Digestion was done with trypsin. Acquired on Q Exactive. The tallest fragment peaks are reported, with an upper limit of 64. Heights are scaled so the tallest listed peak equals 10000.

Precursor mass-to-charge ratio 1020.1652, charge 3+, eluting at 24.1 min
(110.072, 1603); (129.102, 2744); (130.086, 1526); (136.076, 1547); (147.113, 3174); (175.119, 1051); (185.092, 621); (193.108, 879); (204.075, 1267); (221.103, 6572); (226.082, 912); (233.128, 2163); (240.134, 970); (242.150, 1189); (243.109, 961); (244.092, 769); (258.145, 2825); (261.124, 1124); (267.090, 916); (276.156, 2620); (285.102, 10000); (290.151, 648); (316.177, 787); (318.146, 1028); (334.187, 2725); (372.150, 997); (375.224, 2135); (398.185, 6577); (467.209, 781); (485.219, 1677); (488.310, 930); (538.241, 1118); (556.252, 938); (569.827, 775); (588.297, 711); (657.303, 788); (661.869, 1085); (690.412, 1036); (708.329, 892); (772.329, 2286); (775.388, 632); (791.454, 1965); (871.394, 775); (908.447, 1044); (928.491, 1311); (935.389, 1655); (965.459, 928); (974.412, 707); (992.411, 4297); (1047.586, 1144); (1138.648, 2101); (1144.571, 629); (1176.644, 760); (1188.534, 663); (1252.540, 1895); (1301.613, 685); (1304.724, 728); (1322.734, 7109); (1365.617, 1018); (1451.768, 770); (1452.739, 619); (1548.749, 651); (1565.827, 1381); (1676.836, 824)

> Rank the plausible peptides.
M(+15.99)HLSATDYGPYLQNEPSPLHTTTLVEK (confidence 0.98)

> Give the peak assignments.
110.072 = immonium H, 129.102 = y1-H2O, 130.086 = y1-NH3, 136.076 = immonium Y, 147.113 = y1, 185.092 = int PS, 221.103 = b2-CH4SO, 226.082 = int NE-H2O, 233.128 = int PY-CO, 242.150 = int LQ, 243.109 = b4++, 244.092 = int NE, 258.145 = y2-H2O, 261.124 = int PY, 267.090 = b2-H2O, 276.156 = y2, 285.102 = b2, 318.146 = int YGP, 334.187 = b3-CH4SO, 372.150 = int QNE, 375.224 = y3, 398.185 = b3, 467.209 = b4-H2O, 485.219 = b4, 488.310 = y4, 538.241 = b5-H2O, 556.252 = b5, 569.827 = y10++, 657.303 = b6, 661.869 = y12++, 690.412 = y6, 708.329 = b7-CH4SO, 772.329 = b7, 791.454 = y7, 871.394 = b8-CH4SO, 935.389 = b8, 974.412 = b9-H2O, 992.411 = b9, 1138.648 = y10, 1188.534 = b11-CH4SO, 1252.540 = b11, 1301.613 = b12-CH4SO, 1304.724 = y12-H2O, 1322.734 = y12, 1365.617 = b12, 1451.768 = y13, 1565.827 = y14, 1676.836 = y15-NH3

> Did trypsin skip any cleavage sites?
Zero missed sites.

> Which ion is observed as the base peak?
The ion b2 gives the peak at m/z 285.102; it corresponds to the first 2 residues (MH), charge 1+.